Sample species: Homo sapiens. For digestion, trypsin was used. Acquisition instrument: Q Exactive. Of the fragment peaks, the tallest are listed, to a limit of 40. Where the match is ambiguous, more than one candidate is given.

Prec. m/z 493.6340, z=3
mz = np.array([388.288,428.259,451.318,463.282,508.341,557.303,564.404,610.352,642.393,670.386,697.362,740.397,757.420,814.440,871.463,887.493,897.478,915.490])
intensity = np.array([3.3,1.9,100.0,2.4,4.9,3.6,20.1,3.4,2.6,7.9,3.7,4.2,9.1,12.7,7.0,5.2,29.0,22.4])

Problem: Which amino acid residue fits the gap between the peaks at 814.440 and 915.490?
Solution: Delta = 101.050; match: threonine (T) (residue mass 101.048).

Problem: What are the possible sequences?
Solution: SLARELSGTIK[TMTpro] (very high, 99%)

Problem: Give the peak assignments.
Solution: 428.259 b4; 451.318 y1; 557.303 b5; 564.404 y2; 642.393 a6; 670.386 b6; 740.397 b7-NH3; 757.420 b7; 814.440 b8; 887.493 a9; 897.478 b9-H2O; 915.490 b9

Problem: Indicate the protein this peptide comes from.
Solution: Large ribosomal subunit protein uL11 (RPL12, P30050), residues 120 to 130.

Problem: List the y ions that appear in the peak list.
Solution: y1 and y2.

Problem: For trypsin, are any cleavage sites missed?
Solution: Uncut after R4; total 1.

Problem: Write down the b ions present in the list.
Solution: b4, b5, b6, b7, b8 and b9.